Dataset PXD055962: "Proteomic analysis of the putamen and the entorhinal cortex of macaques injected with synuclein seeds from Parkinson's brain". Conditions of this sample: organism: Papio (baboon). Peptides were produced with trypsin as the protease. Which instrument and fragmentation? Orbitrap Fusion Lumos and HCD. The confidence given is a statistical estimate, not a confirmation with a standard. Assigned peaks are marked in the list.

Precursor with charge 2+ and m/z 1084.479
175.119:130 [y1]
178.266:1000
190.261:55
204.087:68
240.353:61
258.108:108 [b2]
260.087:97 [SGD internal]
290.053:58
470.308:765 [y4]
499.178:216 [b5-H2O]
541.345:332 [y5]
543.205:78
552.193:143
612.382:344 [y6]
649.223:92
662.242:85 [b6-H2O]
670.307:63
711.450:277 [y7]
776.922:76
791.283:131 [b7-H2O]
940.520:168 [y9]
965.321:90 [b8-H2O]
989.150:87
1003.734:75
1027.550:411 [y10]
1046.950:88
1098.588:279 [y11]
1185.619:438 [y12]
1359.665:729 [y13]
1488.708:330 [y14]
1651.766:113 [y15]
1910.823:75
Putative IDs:
  EQSGDYEC(+71.04)SASNDVAAPVVR (probable, 90%)
Formula: C88H138N26O36S
Monoisotopic mass: 2166.9488 Da
Explained intensity: 71%
From protein: Neurotrimin (NTM, A0A096N7J9)
Residues: 194-213